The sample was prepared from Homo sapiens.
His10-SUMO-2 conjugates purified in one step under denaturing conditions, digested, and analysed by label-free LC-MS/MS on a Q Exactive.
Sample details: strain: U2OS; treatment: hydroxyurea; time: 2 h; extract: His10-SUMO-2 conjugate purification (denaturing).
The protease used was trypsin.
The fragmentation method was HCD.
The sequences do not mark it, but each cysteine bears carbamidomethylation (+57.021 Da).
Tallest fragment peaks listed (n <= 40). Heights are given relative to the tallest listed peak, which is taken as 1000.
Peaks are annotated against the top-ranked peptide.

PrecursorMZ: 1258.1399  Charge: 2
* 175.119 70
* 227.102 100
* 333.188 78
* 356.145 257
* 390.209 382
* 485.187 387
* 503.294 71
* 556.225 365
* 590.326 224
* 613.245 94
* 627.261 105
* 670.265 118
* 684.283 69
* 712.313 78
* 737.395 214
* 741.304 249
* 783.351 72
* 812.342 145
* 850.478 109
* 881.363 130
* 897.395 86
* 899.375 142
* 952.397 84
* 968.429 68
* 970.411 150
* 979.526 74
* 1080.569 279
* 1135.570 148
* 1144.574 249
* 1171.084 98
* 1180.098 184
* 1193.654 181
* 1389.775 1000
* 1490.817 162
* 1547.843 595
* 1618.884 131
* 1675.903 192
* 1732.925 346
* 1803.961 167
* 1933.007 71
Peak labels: 175.119 y1 | 227.102 internal PE | 333.188 y3 | 356.145 internal PEE | 390.209 y4 | 485.187 internal PEEE | 503.294 y5 | 556.225 internal PEEEA | 590.326 y6 | 613.245 internal PEEEAG | 712.313 b6 | 737.395 y7 | 783.351 b7 | 850.478 y8 | 897.395 b9 | 968.429 b10 | 979.526 y9 | 1080.569 y10 | 1135.570 y23-H2O++ | 1144.574 y23++ | 1171.084 y24-H2O++ | 1180.098 y24++ | 1193.654 y11 | 1389.775 y13 | 1490.817 y14 | 1547.843 y15 | 1618.884 y16 | 1675.903 y17 | 1732.925 y18 | 1803.961 y19 | 1933.007 y20
First choice: (+43.01)-LAPEEEAGGAGTPVITEIFSLGGTR [99%]
Molecular formula: C109H175N29O39; Monoisotopic mass: 2514.2602 Da; Bonds covered: 20 of 24; Organism: Homo sapiens; Measured neutral mass: 2514.265 Da; Stretches of unproven order: P3-E5, P13-V14, G23-T24